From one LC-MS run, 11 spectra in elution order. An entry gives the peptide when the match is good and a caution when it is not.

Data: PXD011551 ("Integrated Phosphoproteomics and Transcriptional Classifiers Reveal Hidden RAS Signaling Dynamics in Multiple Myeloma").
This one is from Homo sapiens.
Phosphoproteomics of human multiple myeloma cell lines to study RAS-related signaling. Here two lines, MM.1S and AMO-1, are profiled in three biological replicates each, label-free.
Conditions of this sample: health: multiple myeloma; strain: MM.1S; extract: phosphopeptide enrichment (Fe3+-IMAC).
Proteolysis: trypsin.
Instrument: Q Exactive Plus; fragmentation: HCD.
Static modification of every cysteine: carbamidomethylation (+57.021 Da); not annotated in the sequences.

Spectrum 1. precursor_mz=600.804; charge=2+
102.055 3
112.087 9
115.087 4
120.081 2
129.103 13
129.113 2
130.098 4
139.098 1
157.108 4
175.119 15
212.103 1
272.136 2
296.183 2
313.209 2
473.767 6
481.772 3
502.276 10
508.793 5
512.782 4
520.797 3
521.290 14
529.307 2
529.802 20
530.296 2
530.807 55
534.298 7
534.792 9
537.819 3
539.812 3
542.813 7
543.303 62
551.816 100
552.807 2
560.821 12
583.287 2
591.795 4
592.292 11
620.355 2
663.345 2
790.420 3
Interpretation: RRT[Phospho]SLFANR
ID confidence: 50%
Next best: RRTS[Phospho]LFANR (prob. 50%)
The site of the modification is ambiguous.
Neutral mass: 1199.593 Da
Annotated peaks (top candidate):
ion	m/z
y1	175.119
y5	620.355
b2	313.209
y1-H2O	157.108
y2-NH3	272.136
y7-H3PO4	790.420
y8-H3PO4++	473.767
b2-NH3	296.183
a1	129.113
p-H3PO4++	551.816
p-H2O++	591.795
p-NH3++	592.292
imm(R-NH3)	112.087
imm(F)	120.081

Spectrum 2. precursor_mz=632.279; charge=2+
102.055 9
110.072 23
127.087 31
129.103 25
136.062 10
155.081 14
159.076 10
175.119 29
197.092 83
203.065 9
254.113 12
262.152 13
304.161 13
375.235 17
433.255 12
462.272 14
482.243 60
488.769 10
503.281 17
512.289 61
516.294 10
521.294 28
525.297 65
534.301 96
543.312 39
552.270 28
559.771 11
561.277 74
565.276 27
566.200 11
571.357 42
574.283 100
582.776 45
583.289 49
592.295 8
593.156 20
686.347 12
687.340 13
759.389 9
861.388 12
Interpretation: TTS[Phospho]RS[Phospho]PVLSR
ID confidence: 85%
Next best: T[Phospho]TSRS[Phospho]PVLSR (prob. 5%)
The site of the modification is ambiguous.
Mods: phosphorylation on S3 and phosphorylation on S5
Molecular formula: C45H84N16O22P2
Calculated monoisotopic mass: 1262.5421 Da
Share of listed intensity explained: 18%
Bonds covered: 4 of 9
Neutral mass: 1262.543 Da
Residues whose order the peaks leave open: T1-S5, P6-V7
Annotated peaks (top candidate):
ion	m/z
y1	175.119
y2	262.152
y3	375.235
y5	571.357
y8-H3PO4++	482.243
p-H3PO4++	583.289

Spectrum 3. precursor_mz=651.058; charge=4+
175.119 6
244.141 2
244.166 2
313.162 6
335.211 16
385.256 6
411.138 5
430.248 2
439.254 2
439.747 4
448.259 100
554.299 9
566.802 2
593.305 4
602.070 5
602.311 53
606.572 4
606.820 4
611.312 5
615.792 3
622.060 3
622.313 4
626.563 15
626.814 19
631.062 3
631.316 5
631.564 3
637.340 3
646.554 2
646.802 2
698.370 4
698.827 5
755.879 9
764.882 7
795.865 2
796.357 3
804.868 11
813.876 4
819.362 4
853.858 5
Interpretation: SRS[Phospho]PITTNHRPS[Phospho]PDPEQRPLR
ID confidence: 85%
Next best: something unlisted (prob. 15%)
Mods: phosphorylation on S3 and phosphorylation on S12
Molecular formula: C102H171N37O39P2
Calculated monoisotopic mass: 2600.2010 Da
Share of listed intensity explained: 63%
Bonds covered: 8 of 20
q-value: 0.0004
Neutral mass: 2600.203 Da
Residues whose order the peaks leave open: S1-R2, P4-R10, P11-S12, P13-D14, P15-E16, Q17-R18, P19-L20
Annotated peaks:
ion	m/z
y1	175.119
y3	385.256
y5++	335.211
y7++	448.259
y9++	554.299
b2	244.141
b3	411.138
b10++	615.792
b14++	853.858
y7-H2O++	439.254
y7-NH3++	439.747
y11-H3PO4++	637.340
b3-H3PO4	313.162
b10-H3PO4++	566.802
b12-H3PO4++	698.827
b14-H3PO4++	804.868
p-H3PO4++++	626.563
p-H2O++++	646.554
p-NH3++++	646.802
p-H3PO4++++ M+1	626.814

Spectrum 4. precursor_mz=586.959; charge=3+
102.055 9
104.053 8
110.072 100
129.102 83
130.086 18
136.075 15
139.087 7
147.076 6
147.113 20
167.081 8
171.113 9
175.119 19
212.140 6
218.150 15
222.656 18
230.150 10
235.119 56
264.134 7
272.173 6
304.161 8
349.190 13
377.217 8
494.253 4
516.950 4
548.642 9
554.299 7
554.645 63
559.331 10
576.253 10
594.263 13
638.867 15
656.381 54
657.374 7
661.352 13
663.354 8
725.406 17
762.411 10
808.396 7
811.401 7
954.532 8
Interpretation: HPTGNSITKS[Phospho]PPLMAK
ID confidence: 98%
Next best: none
Mods: phosphorylation on S10
Molecular formula: C73H124N21O25PS
Calculated monoisotopic mass: 1757.8536 Da
Share of listed intensity explained: 65%
Bonds covered: 9 of 15
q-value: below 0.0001
Neutral mass: 1757.855 Da
Residues whose order the peaks leave open: T3-S6, I7-T8, K9-S10, P12-L13
Annotated peaks:
ion	m/z
y1	147.113
y2	218.150
y3	349.190
y5	559.331
y6	656.381
y15++	811.401
b2	235.119
b6	594.263
b8	808.396
y1-H2O	129.102
y1-NH3	130.086
y7-H3PO4	725.406
y15-H3PO4++	762.411
b6-H2O	576.253
p-H3PO4+++	554.299
int TK-H2O	212.140
int TK	230.150
imm(M)	104.053
imm(H)	110.072

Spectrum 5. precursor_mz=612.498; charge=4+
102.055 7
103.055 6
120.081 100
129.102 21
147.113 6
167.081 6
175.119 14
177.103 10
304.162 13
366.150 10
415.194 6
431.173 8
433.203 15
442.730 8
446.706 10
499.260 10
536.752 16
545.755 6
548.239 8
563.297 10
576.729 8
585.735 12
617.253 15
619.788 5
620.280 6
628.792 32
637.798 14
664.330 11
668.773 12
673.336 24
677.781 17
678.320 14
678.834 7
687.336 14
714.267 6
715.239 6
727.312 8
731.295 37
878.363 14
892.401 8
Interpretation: ERERDHS[Phospho]PTPSVFNS[Phospho]DEER
ID confidence: 95%
Next best: none
Mods: phosphorylation on S7 and phosphorylation on S15
Molecular formula: C93H145N31O43P2
Calculated monoisotopic mass: 2445.9588 Da
Share of listed intensity explained: 60%
Bonds covered: 6 of 18
Neutral mass: 2445.963 Da
Residues whose order the peaks leave open: E1-E3, R4-N14
Annotated peaks:
ion	m/z
y1	175.119
y2	304.162
y3	433.203
y4	548.239
y5	715.239
b3	415.194
y5-H3PO4	617.253
y6-H3PO4	731.295
y6-H3PO4++	366.150
y7-H3PO4	878.363
b7-H3PO4	892.401
b7-H3PO4++	446.706
b9-H3PO4++	545.755
b9-H2O++	585.735
b11-H3PO4++	637.798
b11-H2O++	677.781
b12-H3PO4++	687.336
b12-H2O++	727.312
a1	102.055
imm(F)	120.081

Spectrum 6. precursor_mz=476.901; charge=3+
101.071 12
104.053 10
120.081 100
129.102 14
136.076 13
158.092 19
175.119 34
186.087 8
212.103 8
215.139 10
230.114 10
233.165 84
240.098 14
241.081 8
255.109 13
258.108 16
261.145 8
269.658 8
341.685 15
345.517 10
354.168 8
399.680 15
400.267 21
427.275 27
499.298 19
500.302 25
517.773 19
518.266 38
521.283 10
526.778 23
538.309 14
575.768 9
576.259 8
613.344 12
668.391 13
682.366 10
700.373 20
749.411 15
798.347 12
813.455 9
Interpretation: FIQELSGSS[Phospho]PKR
ID confidence: 70%
Next best: FIQELSGS[Phospho]SPKR (prob. 20%)
The site of the modification is ambiguous.
Neutral mass: 1427.681 Da
Annotated peaks (top candidate):
ion	m/z
y1	175.119
y3	400.267
y7	798.347
y7++	399.680
b4	518.266
y1-NH3	158.092
y8-H3PO4	813.455
y10-H2O++	575.768
y10-NH3++	576.259
b6-H2O	700.373
a2	233.165
int QE-CO	230.114
int QE-H2O	240.098
int QE	258.108
imm(Q)	101.071
imm(F)	120.081

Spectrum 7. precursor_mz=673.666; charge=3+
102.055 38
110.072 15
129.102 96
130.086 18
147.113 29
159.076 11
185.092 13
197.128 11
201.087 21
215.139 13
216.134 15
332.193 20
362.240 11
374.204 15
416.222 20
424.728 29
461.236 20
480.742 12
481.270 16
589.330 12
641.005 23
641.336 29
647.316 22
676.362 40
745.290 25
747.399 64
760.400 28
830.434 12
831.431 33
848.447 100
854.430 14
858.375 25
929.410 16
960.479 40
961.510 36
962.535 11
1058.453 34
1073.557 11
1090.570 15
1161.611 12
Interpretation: KTGS[Phospho]YGALAEITASKEGQK
ID confidence: 60%
Next best: KT[Phospho]GSYGALAEITASKEGQK (prob. 35%)
The site of the modification is ambiguous.
Neutral mass: 2017.976 Da
Annotated peaks (top candidate):
ion	m/z
y1	147.113
y3	332.193
y4	461.236
y5	589.330
y6	676.362
y7	747.399
y7++	374.204
y8	848.447
y8++	424.728
y9++	481.270
y10	1090.570
y11	1161.611
b7	745.290
b8	858.375
b9	929.410
b10	1058.453
y1-H2O	129.102
y1-NH3	130.086
y8-H2O	830.434
b7-H3PO4	647.316
b8-H3PO4	760.400
b9-H3PO4	831.431
b9-H3PO4++	416.222
b10-H3PO4	960.479
b10-H3PO4++	480.742
b11-H3PO4	1073.557
p-H3PO4+++	641.005
int TG	159.076
int IT-H2O	197.128
int AE	201.087
int IT	215.139
int SK	216.134
imm(E)	102.055
p-H3PO4+++ M+1	641.336

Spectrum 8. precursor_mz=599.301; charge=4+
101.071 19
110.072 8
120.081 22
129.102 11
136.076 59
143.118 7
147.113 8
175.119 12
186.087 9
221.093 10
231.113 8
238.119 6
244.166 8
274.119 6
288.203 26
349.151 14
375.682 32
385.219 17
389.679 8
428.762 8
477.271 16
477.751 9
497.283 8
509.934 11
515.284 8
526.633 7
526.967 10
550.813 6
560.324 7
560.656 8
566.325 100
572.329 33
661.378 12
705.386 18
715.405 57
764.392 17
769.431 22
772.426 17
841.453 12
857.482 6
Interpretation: YGQFSGLNPGGRPIT[Phospho]PPRNSAK
ID confidence: 90%
Next best: none
Mods: phosphorylation on T15
Molecular formula: C102H161N32O33P
Calculated monoisotopic mass: 2393.1641 Da
Share of listed intensity explained: 42%
Bonds covered: 5 of 21
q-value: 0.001
Neutral mass: 2393.175 Da
Residues whose order the peaks leave open: Y1-G2, F4-N8, P9-T15, P16-A21
Annotated peaks:
ion	m/z
y1	147.113
y7	769.431
y7++	385.219
y14++	764.392
y14+++	509.934
b2	221.093
b3	349.151
y1-H2O	129.102
y14-H3PO4++	715.405
y15-H3PO4++	772.426
y17-H3PO4++	857.482
imm(Q)	101.071
imm(F)	120.081
imm(Y)	136.076

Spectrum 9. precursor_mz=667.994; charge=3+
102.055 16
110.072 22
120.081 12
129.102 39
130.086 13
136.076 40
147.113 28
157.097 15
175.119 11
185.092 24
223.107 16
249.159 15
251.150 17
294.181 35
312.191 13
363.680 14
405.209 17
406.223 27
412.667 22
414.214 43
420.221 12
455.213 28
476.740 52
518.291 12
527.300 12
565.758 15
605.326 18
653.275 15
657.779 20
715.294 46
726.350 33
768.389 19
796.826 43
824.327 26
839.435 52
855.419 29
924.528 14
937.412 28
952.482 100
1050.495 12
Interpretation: LS[Phospho]GSRQDLIPSYSLGSNK
ID confidence: 70%
Next best: LSGS[Phospho]RQDLIPSYSLGSNK (prob. 30%)
The site of the modification is ambiguous.
Neutral mass: 2000.960 Da
Annotated peaks (top candidate):
ion	m/z
y1	147.113
y4	405.209
y5	518.291
y6	605.326
y7	768.389
y8	855.419
y9	952.482
y9++	476.740
b7	824.327
b7++	412.667
b8	937.412
b9	1050.495
y1-H2O	129.102
y1-NH3	130.086
b7-H3PO4	726.350
b7-H3PO4++	363.680
b8-H3PO4	839.435
b8-H3PO4++	420.221
int PS-CO	157.097
int PS	185.092
imm(Y)	136.076

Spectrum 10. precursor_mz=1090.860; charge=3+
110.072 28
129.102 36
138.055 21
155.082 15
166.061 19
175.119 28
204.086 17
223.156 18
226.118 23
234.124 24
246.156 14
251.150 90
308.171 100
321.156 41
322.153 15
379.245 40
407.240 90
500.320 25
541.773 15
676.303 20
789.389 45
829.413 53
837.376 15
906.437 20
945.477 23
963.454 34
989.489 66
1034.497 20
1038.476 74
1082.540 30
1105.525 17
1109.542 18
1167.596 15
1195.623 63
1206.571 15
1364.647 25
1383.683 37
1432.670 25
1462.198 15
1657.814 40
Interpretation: LHGVPSEGPAHIPPGS[Phospho]PPVSATAAGPEASFEAR
ID confidence: 90%
Next best: none
Mods: phosphorylation on S16
Molecular formula: C141H217N40O48P
Calculated monoisotopic mass: 3269.5507 Da
Share of listed intensity explained: 76%
Bonds covered: 15 of 32
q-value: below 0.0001
Neutral mass: 3269.558 Da
Residues whose order the peaks leave open: L1-H2, P5-A10, P13-S16, P17-V19, S20-A21, P26-E31
Annotated peaks:
ion	m/z
y1	175.119
y2	246.156
y8	906.437
y9	963.454
y10	1034.497
y11	1105.525
y12	1206.571
y14	1364.647
y17	1657.814
y17++	829.413
y21++	1038.476
y29++	1432.670
b2	251.150
b3	308.171
b4	407.240
b10	945.477
b11	1082.540
b11++	541.773
b12	1195.623
y21-H3PO4++	989.489
y29-H3PO4++	1383.683
a2	223.156
a4	379.245
int GP	155.082
int GPA	226.118
imm(H)	110.072

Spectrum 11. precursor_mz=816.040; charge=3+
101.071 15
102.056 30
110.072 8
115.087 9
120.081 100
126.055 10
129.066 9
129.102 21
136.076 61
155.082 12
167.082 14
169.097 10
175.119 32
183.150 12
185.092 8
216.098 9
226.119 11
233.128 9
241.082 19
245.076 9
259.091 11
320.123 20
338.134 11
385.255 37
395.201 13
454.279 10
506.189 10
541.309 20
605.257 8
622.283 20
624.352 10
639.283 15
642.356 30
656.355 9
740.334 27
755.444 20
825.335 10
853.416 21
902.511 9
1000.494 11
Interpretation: SSYANVFGDGPYSTFLTSS[Phospho]PIR
ID confidence: 85%
Next best: something unlisted (prob. 15%)
Mods: phosphorylation on S19
Molecular formula: C107H157N26O38P
Calculated monoisotopic mass: 2445.0890 Da
Share of listed intensity explained: 65%
Bonds covered: 8 of 21
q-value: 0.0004
Neutral mass: 2445.098 Da
Residues whose order the peaks leave open: S1-Y3, A4-V6, F7-T14, S18-S19, P20-I21
Annotated peaks:
ion	m/z
y1	175.119
y3	385.255
y5	639.283
y6	740.334
y7	853.416
y8	1000.494
b3	338.134
b6	622.283
y4-H3PO4	454.279
y5-H3PO4	541.309
y6-H3PO4	642.356
y7-H3PO4	755.444
y8-H3PO4	902.511
b3-H2O	320.123
b5-NH3	506.189
b6-NH3	605.257
int GP	155.082
imm(F)	120.081
imm(Y)	136.076